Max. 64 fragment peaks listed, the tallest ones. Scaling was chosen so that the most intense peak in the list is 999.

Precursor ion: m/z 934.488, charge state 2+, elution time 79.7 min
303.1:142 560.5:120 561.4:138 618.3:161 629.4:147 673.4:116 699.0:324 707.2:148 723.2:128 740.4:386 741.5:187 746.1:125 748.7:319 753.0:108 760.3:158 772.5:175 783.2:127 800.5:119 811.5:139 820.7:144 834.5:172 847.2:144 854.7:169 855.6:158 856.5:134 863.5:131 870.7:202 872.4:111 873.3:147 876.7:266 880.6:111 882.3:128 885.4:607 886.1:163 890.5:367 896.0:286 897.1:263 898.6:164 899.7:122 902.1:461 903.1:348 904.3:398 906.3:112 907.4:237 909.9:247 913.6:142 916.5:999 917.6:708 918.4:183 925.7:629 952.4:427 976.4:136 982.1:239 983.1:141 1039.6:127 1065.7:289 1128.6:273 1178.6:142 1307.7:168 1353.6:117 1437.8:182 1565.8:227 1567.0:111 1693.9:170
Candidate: (tmt)-RENPLLPEEEEQR (confidence 99%)
Modifications: a TMT 6/10/11-plex tag on the N-terminus
Elemental formula: C76[13C]4H131N22[15N]O28
Calculated monoisotopic mass: 1866.9638 Da
Explained intensity: 29%
Protein: Eukaryotic translation initiation factor 4 gamma 2 (EIF4G2, P78344)
Location: 188-200
Organism: Homo sapiens
Order not fixed by the main ion series: R1-E2, P4-L6, P7-E8
Explained peaks: 916.5: y7, 917.6: y7 13C, 925.7: precursor-H2O++, 952.4: b6, 1565.8: b11, 1693.9: b12, 1307.7: b9, 629.4: b3, 303.1: y2, 1178.6: b8, 811.5: a5, 561.4: y4, 1353.6: y11

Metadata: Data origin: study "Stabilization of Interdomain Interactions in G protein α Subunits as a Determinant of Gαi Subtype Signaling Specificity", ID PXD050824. Taxon: Homo sapiens. Proximity-labeling proteomics compared the interaction partners of the closely related G protein subunits Gαi1 and Gαi2 to explain why Gαi1 engages targets such as PDZ-RhoGEF more strongly. Labeled proteins were digested on bead, multiplexed with TMT 11-plex and fractionated, so each run mixes all conditions. Digestion was done with trypsin. Instrument: Orbitrap Fusion (fragmentation by CID). Expect fragment mass errors of up to 0.5 m/z.